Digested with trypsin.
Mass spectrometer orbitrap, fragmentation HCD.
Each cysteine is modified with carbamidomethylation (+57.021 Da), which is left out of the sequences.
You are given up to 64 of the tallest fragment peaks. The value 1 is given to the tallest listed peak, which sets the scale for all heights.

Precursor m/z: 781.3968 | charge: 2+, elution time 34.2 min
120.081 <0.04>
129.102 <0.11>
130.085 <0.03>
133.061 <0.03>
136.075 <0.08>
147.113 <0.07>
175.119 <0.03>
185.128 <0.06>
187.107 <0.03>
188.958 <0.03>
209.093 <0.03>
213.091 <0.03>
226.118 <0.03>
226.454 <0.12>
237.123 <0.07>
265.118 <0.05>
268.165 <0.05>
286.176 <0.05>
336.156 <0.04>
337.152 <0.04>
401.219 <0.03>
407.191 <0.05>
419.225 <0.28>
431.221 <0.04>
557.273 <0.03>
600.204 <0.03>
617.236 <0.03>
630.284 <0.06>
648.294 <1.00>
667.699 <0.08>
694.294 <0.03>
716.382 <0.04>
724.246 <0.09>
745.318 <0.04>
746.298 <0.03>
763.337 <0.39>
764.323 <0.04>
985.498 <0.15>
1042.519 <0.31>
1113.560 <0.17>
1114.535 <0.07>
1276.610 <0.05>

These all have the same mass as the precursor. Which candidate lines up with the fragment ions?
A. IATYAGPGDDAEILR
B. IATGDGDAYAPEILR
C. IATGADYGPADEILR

Candidate A.

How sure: 99%
Matched peaks: 175.119: y1, 716.382: y6, 985.498: y9, 1042.519: y10, 1113.560: y11, 557.273: y11^2, 1276.610: y12, 185.128: b2, 286.176: b3, 268.165: b3-18, 431.221: b4-18, 226.118: int AGP, 336.156: int ATY, 407.191: int ATYA, 136.075: imm(Y)